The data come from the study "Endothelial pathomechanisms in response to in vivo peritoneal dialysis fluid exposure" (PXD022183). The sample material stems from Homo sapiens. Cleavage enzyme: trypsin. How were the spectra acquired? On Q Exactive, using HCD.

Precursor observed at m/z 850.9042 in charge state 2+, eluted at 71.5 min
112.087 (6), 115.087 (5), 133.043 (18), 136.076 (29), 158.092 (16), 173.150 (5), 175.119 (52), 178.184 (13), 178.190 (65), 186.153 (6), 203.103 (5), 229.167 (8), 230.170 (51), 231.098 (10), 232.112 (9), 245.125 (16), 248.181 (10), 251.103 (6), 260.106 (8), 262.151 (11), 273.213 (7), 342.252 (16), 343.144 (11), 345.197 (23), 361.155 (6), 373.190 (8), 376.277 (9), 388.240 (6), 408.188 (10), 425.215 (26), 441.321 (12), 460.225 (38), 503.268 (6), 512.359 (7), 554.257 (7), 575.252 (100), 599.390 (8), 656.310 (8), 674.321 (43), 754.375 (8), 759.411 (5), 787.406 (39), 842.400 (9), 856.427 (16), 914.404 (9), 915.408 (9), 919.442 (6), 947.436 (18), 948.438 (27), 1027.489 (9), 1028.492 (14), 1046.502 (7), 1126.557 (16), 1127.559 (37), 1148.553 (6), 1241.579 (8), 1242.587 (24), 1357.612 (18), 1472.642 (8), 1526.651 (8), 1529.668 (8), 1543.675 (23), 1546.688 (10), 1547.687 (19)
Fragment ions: y1+ +R = 175.119 | y2+ +S = 262.151 | y3+ +Y = 425.215 | y4+ +E = 554.257 | y6+ +VT = 754.375 | y7+ +C[+57.0215] = 914.404 | y8+ +L = 1027.489 | y9+ +V = 1126.557 | y10+ +D = 1241.579 | b1+ +[+229.1629]-D = 345.197 | b2+ +D = 460.225 | b3+ +D = 575.252 | b4+ +V = 674.321 | b5+ +L = 787.406 | b6+ +C[+57.0215] = 947.436 | b7+ +V = 1046.502 | y1-NH3+ = 158.092 | y2-NH3+ = 245.125 | y3-NH3+ = 408.188 | b4-H2O+ = 656.310 | b7-H2O+ = 1028.492 | a5+ = 759.411 | a6+ = 919.442 | internal TE-CO = 203.103 | internal TE = 231.098 | internal C[+57.0215]V-CO = 232.112 | internal YS = 251.103 | internal C[+57.0215]V = 260.106 | internal C[+57.0215]VT-H2O = 343.144 | internal C[+57.0215]VT = 361.155 | internal VLC[+57.0215] = 373.190 | imm. R-NH3 = 112.087 | imm. C(cam) = 133.043 | imm. Y = 136.076 | intact tag = 230.170 | y7+ isotope = 915.408
Peptide call: [+229.1629]-DDDVLC[+57.0215]VTEYSR
Estimated confidence: very high
PTMs: a TMT 6/10/11-plex tag on the N-terminus and carbamidomethylation on C6 | Molecular formula: C68[13C]4H114N17[15N]O27S | Mass error: +0.7 ppm | Backbone bonds with an ion: 11 of 11 | Taxon: Homo sapiens | Precursor neutral mass: 1699.794 Da | Residues whose order the peaks leave open: none